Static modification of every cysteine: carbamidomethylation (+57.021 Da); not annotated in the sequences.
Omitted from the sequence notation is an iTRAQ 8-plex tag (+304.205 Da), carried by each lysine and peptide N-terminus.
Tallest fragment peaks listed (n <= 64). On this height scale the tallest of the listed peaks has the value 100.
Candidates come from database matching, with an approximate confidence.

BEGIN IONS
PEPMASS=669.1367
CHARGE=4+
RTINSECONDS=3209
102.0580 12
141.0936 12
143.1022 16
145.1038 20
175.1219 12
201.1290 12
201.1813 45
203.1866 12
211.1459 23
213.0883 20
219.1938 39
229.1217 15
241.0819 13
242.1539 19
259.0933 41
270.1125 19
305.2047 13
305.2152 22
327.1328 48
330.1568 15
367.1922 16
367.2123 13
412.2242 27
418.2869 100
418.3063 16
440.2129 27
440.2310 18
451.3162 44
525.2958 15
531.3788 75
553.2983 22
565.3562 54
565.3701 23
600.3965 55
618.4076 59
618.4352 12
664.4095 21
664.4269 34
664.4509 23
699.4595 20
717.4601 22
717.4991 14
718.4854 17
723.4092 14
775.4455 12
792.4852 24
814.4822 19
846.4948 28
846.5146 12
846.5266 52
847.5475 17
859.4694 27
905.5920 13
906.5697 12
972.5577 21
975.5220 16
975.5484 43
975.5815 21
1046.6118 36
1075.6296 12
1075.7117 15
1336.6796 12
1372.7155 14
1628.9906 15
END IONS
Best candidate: LISVEEAPDGGLIGLLQVNK, probability 0.99
Molecular formula: C106[13C]14H205N29[15N]2O36
Monoisotopic mass: 2672.5574 Da
Cleavages seen: 10 of 19
Stretches of unproven order: L1-I2, V4-E5, P8-G11, L12-L16
Matched peaks: {"y1": 451.32, "y2": 565.36, "y3": 664.43, "y4": 792.49, "y13++": 814.48, "b2": 531.38, "b3": 618.41, "b5": 846.53, "b6": 975.58, "b7": 1046.61, "b11": 1372.72, "b3-H2O": 600.40, "b4-H2O": 699.46, "internal PDGGL": 440.21, "internal PDGGLI": 553.30}

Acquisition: Organism: Arachis hypogaea. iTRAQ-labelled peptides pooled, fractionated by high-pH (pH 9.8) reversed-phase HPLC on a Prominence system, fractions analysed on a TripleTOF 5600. Conditions of this sample: run type: fraction series; material: shell; extract: high-pH reversed-phase peptide fraction; itraq channels: mixed treatment conditions. Proteins were proteolysed with trypsin. Source instrument: TripleTOF 5600.